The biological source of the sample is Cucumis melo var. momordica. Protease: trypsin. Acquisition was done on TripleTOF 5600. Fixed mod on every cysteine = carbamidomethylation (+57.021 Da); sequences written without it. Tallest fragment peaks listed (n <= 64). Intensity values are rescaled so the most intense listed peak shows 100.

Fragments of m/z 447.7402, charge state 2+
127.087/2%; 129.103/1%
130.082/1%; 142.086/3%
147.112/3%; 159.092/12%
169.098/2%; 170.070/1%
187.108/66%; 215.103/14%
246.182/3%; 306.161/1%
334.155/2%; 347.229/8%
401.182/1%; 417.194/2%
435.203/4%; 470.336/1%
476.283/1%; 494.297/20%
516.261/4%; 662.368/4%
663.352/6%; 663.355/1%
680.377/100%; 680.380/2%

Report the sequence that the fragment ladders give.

Precursor neutral mass is 893.466 Da (m/z 447.7402, charge state 2+).

With water plus a proton (19.018) as the starting point, the y ladder from the C-terminus reads:
y1 147.112: +128.094 = K
y2 246.182: +99.070 = V
y3 347.229: +101.047 = T
y4 494.297: +147.068 = F
y5 680.377: +186.080 = W
End of the y ladder to MH+: 214.10 = a gap (could be D + V, in either order)

b series, reading in from the N-terminus, initial value a proton (1.007):
b2 215.103: +214.096 = a gap (could be D + V, in either order)
b3 401.182: +186.079 = W

Putting the steps together: <214.096>WFTVK. This is not a full sequence.

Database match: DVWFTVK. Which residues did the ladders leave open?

Gap 214.096 -> DV (214.095)
The whole peptide comes to 893.465 Da, against 893.466 measured.

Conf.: near certain
Annotated peaks:
y1-H2O: 129.103
y1: 147.112
Imm-W: 159.092
a2: 187.108
b2: 215.103
y2: 246.182
internal WF-CO: 306.161
internal WF: 334.155
y3: 347.229
b3: 401.182
internal WFT-H2O: 417.194
internal WFT: 435.203
y4-H2O: 476.283
y4: 494.297
y5-H2O: 662.368
y5-NH3: 663.352
y5: 680.377